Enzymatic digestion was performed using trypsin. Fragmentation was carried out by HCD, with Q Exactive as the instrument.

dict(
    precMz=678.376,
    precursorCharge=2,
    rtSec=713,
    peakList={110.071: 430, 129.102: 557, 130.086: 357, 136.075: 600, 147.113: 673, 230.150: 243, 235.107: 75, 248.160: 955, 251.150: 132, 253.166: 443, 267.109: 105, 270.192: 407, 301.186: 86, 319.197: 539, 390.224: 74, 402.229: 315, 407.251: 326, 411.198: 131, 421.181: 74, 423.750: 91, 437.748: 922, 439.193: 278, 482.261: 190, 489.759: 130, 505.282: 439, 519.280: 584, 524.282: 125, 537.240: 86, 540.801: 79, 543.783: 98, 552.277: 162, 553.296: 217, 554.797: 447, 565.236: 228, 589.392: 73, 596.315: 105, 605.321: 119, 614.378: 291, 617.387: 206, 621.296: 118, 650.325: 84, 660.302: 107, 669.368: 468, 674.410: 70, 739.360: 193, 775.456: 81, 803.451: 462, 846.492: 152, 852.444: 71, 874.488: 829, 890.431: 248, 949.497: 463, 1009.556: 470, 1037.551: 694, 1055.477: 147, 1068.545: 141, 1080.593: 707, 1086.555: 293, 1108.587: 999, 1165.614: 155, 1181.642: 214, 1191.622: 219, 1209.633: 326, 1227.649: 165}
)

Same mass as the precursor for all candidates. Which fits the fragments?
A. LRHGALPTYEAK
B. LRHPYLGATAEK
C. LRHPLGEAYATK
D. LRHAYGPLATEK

Answer: C
Looking at matched b and y ions, we get 12 for A, 14 for B, 24 for C and 10 for D.

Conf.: 99%
Annotated peaks:
mz,ion
110.071,H immonium
129.102,y1-H2O
130.086,y1-NH3
136.075,Y immonium
147.113,y1
230.150,y2-H2O
235.107,internal-AY
248.160,y2
253.166,b2-NH3
270.192,b2
301.186,y3-H2O
319.197,y3
390.224,b3-NH3
402.229,b7^2+
407.251,b3
437.748,b8^2+
482.261,y4
519.280,b9^2+
543.783,y10^2+
553.296,y5
554.797,b10^2+
589.392,a5
596.315,b11-H2O^2+
605.321,b11^2+
617.387,b5
669.368,prec-H2O^2+
674.410,b6
739.360,y7
775.456,a7
803.451,b7
846.492,a8
852.444,y8
874.488,b8
949.497,y9
1009.556,a9
1037.551,b9
1068.545,y10-H2O
1080.593,a10
1086.555,y10
1108.587,b10
1181.642,a11
1191.622,b11-H2O
1209.633,b11